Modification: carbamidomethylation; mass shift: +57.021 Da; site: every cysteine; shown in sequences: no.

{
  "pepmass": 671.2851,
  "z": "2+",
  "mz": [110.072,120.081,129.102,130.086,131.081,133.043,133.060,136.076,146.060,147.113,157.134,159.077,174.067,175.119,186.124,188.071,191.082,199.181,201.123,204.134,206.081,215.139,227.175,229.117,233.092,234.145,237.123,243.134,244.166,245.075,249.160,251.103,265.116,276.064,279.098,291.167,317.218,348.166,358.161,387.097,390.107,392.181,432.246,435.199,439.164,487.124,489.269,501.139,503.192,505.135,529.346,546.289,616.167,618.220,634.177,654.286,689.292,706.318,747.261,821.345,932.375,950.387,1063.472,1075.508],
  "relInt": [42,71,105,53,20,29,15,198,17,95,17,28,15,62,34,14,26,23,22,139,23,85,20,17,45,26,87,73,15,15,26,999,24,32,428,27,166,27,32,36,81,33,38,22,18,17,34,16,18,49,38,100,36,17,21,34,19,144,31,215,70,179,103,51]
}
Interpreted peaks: 147.113 y1 +K; 204.134 y2 +G; 317.218 y3 +L; 432.246 y4 +D; 489.269 y5 +G; 546.289 y6 +G; 706.318 y7 +C; 821.345 y8 +D; 950.387 y9 +E; 1063.472 y10 +L; 279.098 b2 +DY; 392.181 b3 +L; 129.102 y1-H2O; 130.086 y1-NH3; 186.124 y2-H2O; 689.292 y7-NH3; 932.375 y9-H2O; 251.103 a2; 201.123 internal-DL-CO; 215.139 internal-LE-CO; 229.117 internal-DL; 243.134 internal-LE; 245.075 internal-ED; 276.064 internal-DC; 358.161 internal-LED; 390.107 internal-DCGG; 133.043 immonium C(cam); 136.076 immonium Y
Putative IDs:
#1 DYLEDCGGDLGK 0.99
Modifications: only the fixed ones; Elemental formula: C55H84N14O23S; Mass error: +0.1 ppm; Explained intensity: 77%; Backbone bonds with an ion: 10 of 11; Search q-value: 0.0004; Protein: SFRICE_034771 (SFRICE_034771, A0A2H1WYT0); Location: 50-61; Species: Spodoptera frugiperda; Order not shown by the fragments: D1-Y2

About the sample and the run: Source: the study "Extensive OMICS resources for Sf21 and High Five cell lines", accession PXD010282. The study's record names Spodoptera frugiperda and Trichoplusia ni. Sample details: strain: Sf21; material: cells; extract: tryptic peptides, high pH reversed-phase prefractionated; method: MaxQuant Andromeda peak list, HCD FTMS. Digestion of the proteins employed trypsin. The peak lists were processed by MaxQuant, which moves fragments of known charge to their 1+ m/z.